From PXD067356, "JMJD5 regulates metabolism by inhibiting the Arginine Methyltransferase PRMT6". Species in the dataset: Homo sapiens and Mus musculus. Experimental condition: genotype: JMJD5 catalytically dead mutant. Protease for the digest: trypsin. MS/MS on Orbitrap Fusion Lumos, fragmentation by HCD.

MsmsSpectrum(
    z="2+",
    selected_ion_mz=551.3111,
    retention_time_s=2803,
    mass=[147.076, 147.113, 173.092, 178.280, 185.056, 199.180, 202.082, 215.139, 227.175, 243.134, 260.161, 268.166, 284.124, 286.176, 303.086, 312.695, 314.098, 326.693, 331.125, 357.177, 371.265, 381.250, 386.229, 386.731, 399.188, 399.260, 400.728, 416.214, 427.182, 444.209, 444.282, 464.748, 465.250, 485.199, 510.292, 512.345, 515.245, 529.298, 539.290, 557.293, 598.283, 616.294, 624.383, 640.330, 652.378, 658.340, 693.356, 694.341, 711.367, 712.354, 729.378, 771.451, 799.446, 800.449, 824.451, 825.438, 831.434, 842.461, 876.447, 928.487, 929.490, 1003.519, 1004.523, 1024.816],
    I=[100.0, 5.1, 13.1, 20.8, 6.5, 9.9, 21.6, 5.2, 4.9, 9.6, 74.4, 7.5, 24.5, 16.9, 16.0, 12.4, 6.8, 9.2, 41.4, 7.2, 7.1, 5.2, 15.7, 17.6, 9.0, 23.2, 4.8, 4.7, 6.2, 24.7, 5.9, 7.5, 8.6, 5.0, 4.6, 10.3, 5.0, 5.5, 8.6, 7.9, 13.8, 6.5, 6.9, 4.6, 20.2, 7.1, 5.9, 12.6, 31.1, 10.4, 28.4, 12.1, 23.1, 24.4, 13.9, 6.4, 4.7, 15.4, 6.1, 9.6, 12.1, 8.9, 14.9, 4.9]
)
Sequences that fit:
1. SNEILTAIIQ [99%]
Formula: C48H84N12O17 | Precursor error: -0.1 ppm | Share of listed intensity explained: 58% | Bonds covered: 8 of 9 | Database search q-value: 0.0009 | Neutral mass: 1100.608 Da | Peptide ends: one end was not made by the enzyme | Stretches of unproven order: S1-N2
Marked peaks: y1 (147.076) | internal-TA (173.092) | b2-17 (185.056) | internal-IL-28 (199.180) | b2 (202.082) | internal-LT (215.139) | internal-IL (227.175) | y2-17 (243.134) | y2 (260.161) | internal-LTA-18 (268.166) | internal-LTA (286.176) | b3-17 (314.098) | b3 (331.125) | internal-NEI (357.177) | internal-ILTA (399.260) | a4 (416.214) | b4-17 (427.182) | b4 (444.209) | y4 (444.282) | a5 (529.298) | b5 (557.293) | b6-18 (640.330) | b6 (658.340) | b7-18 (711.367) | b7-17 (712.354) | b7 (729.378) | b8-18 (824.451) | b8-17 (825.438) | b8 (842.461)